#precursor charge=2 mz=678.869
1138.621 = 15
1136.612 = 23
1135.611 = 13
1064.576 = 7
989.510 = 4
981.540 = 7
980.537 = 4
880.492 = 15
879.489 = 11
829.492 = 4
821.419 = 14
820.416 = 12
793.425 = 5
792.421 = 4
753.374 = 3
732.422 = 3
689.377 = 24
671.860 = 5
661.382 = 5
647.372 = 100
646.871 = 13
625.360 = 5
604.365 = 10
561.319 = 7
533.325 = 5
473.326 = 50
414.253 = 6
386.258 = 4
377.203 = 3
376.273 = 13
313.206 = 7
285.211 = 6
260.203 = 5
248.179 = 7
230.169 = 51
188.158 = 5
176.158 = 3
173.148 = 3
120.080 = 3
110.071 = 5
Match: [TMT6plex]-M[Oxidation]TFQMPK[TMT6plex]
Posterior probability: 0.99
Theoretical neutral mass: 1355.7347 Da
Backbone bonds with an ion: 6 of 6
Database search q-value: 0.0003
Measured neutral mass: 1355.723 Da
Order not shown by the fragments: none
Assignments:
Imm-F: 120.080
tag ion: 230.169
y1: 376.273
b1: 377.203
b2-CH4SO: 414.253
y2: 473.326
b3-CH4SO: 561.319
y3: 604.365
p-CH4SO++: 646.871
b4-CH4SO: 689.377
y4: 732.422
b4: 753.374
b5-CH4SO: 820.416
y5: 879.489
y6: 980.537

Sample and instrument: Digestion: trypsin. The method of fragmentation was HCD.